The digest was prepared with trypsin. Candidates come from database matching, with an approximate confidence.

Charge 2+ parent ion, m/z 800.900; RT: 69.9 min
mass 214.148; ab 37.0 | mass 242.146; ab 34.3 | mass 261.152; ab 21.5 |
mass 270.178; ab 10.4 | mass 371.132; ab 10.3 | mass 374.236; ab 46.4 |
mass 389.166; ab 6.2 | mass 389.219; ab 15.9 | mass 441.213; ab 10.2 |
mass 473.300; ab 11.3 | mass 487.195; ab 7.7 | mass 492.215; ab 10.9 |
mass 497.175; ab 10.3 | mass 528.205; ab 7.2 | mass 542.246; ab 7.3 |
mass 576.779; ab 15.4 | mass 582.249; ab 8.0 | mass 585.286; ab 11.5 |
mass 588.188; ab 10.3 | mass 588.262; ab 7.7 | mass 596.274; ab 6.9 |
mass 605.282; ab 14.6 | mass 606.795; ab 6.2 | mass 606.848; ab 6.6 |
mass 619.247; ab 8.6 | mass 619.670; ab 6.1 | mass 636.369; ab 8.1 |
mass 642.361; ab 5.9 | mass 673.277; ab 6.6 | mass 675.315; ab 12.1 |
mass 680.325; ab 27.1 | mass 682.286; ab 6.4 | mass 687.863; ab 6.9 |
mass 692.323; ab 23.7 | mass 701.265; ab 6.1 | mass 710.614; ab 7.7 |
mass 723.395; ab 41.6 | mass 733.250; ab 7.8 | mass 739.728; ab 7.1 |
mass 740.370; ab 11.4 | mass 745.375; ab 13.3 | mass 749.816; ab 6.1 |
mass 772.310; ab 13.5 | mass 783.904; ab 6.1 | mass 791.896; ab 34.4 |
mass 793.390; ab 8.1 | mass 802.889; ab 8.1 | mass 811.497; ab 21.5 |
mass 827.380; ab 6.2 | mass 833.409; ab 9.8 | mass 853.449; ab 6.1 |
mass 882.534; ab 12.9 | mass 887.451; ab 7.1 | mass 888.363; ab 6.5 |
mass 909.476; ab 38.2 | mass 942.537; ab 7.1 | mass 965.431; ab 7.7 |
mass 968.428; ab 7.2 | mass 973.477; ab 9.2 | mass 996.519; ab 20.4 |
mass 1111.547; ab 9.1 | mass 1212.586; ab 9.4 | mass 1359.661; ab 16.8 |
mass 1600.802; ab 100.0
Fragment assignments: 261.152 is y2, 374.236 is y3, 473.300 is y4, 636.369 is y5, 723.395 is y6, 909.476 is y7, 996.519 is y8, 1111.547 is y9, 1212.586 is y10, 606.795 is y10^2+, 1359.661 is y11, 680.325 is y11^2+, 242.146 is b2, 389.219 is b3, 605.282 is b5, 692.323 is b6, 965.431 is b8, 791.896 is precursor-18^2+
Possible identities: {"[Carbamidomethyl]-AIFTDSWSYVLNK": "75%", "anything else": "25%"}